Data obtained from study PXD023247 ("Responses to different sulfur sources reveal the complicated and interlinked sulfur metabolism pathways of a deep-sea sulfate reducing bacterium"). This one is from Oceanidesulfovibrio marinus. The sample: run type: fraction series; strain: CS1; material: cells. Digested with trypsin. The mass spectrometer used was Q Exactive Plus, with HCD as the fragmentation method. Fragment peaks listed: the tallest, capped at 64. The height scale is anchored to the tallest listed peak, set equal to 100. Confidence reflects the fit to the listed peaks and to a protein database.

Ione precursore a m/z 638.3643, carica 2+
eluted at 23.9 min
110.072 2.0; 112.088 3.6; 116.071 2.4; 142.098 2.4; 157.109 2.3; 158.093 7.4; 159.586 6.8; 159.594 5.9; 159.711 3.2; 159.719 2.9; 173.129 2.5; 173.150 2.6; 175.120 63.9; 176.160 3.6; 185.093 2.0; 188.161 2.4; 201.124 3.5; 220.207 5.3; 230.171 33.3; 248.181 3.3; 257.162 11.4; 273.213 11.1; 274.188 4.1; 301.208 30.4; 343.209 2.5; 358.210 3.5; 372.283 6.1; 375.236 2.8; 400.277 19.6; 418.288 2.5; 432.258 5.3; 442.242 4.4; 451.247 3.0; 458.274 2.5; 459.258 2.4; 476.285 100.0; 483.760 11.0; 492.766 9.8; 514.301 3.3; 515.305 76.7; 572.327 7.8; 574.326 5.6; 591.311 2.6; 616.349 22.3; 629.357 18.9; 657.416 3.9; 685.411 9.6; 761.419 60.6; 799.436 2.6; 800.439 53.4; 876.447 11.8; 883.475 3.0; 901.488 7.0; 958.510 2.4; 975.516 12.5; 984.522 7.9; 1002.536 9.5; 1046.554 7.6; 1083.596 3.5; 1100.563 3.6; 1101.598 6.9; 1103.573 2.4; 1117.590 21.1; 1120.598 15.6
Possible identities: {"(tmt)-AVDGIDTTVR": "strong, 90%"}
Mods: a TMT 6/10/11-plex tag on the N-terminus
Chemical formula: C51[13C]4H95N14[15N]O19
Calculated mass: 1274.7033 Da
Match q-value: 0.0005
Assignments:
- 112.09: Imm-R-NH3
- 157.11: y_1-H2O
- 158.09: y_1-NH3
- 173.13: internal TV-CO
- 175.12: y_1
- 201.12: internal TV
- 230.17: whole tag
- 257.16: y_2-NH3
- 273.21: a_1
- 274.19: y_2
- 301.21: b_1
- 358.21: y_3-NH3
- 372.28: a_2
- 375.24: y_3
- 400.28: b_2
- 458.27: y_4-H2O
- 459.26: y_4-NH3
- 476.29: y_4
- 515.31: b_3
- 572.33: b_4
- 591.31: y_5
- 629.36: prec-H2O++
- 657.42: a_5
- 685.41: b_5
- 761.42: y_7
- 800.44: b_6
- 876.45: y_8
- 883.48: b_7-H2O
- 901.49: b_7
- 975.52: y_9
- 984.52: b_8-H2O
- 1002.54: b_8
- 1083.60: b_9-H2O
- 1101.60: b_9